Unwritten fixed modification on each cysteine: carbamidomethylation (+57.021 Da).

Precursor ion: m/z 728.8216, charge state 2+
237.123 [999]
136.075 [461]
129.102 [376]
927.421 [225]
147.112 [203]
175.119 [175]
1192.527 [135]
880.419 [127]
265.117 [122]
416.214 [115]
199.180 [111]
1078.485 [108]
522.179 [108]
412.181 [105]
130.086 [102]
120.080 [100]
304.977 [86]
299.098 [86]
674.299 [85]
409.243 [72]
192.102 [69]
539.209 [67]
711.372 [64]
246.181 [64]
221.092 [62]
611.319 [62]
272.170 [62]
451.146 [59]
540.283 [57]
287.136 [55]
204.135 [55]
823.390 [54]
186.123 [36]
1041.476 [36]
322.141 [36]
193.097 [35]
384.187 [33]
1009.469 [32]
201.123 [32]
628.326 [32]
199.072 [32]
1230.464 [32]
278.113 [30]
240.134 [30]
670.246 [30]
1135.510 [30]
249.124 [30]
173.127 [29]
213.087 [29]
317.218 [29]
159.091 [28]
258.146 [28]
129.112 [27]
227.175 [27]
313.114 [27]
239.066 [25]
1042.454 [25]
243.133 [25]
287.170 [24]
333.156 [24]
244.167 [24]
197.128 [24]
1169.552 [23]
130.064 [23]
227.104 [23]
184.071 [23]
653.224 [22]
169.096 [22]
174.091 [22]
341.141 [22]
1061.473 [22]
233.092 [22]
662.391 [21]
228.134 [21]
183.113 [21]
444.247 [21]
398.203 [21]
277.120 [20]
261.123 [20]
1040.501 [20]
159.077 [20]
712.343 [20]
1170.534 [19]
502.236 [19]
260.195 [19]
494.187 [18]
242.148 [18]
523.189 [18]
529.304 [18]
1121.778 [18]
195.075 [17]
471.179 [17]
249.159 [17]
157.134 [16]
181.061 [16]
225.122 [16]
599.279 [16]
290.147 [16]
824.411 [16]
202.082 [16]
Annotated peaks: none made
Best hit: none found
Neutral mass: 1455.629 Da

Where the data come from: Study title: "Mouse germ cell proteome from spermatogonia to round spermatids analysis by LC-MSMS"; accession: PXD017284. The biological source of the sample is Mus musculus. Experimental condition: material: male germ cells; time: round spermatids; fraction: fraction 1. The sample was digested using trypsin. The instrument was Q Exactive HF, and the fragmentation method was HCD.